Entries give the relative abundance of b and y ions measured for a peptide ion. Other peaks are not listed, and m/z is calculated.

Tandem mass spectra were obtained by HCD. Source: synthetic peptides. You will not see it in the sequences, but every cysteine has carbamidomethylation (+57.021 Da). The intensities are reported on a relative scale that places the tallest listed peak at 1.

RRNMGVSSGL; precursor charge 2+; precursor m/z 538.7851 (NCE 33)
920.462: 0.110 y9
714.383: 0.082 b6
473.238: 0.644 b9 2+
444.727: 0.466 b8 2+
401.211: 0.397 b7 2+
363.187: 0.233 y4
357.695: 0.247 b6 2+
313.210: 0.137 b2
308.161: 0.151 b5 2+
276.155: 0.370 y3
189.123: 1.000 y2
132.102: 0.671 y1

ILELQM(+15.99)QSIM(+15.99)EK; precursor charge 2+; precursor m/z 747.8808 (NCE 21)
1348.649: 0.083 b11
1268.586: 0.500 y10
1219.606: 0.167 b10
1139.543: 0.583 y9
1072.571: 0.167 b9
1026.459: 0.750 y8
898.401: 0.583 y7
872.455: 0.250 b7
751.365: 0.417 y6
744.396: 0.167 b6
691.339: 0.417 y11 2+
634.797: 1.000 y10 2+
623.307: 0.417 y5
597.361: 0.250 b5
570.275: 0.333 y9 2+
536.275: 0.167 y4
513.733: 0.083 y8 2+
469.302: 0.250 b4
423.191: 0.583 y3
356.218: 0.667 b3
276.155: 0.250 y2
227.175: 0.583 b2
147.113: 0.167 y1

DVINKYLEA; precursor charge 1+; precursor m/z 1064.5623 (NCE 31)
975.515: 0.200 b8
846.472: 0.330 b7
737.383: 0.180 y6
733.388: 1.000 b6
623.340: 0.170 y5
570.325: 0.210 b5
442.230: 0.150 b4
328.187: 0.310 b3
215.103: 0.450 b2

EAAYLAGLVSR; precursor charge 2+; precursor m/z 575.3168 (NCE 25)
949.547: 0.140 y9
878.509: 0.200 y8
715.446: 0.520 y7
676.330: 0.010 b7
619.309: 0.050 b6
602.362: 1.000 y6
548.271: 0.100 b5
531.325: 0.770 y5
475.277: 0.030 y9 2+
474.303: 0.080 y4
439.758: 0.070 y8 2+
435.187: 0.160 b4
361.219: 0.180 y3
358.227: 0.040 y7 2+
272.124: 0.390 b3
262.151: 0.140 y2
201.087: 0.280 b2
175.119: 0.030 y1

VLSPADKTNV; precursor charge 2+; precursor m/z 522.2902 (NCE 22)
944.505: 0.020 y9
926.494: 0.010 b9
831.421: 0.400 y8
744.389: 0.320 y7
647.336: 0.030 y6
576.299: 0.020 y5
472.756: 0.050 y9 2+
463.751: 0.060 b9 2+
416.214: 1.000 y8 2+
372.698: 0.400 y7 2+
300.192: 0.460 b3
232.129: 0.020 y2
213.160: 0.690 b2
118.086: 0.020 y1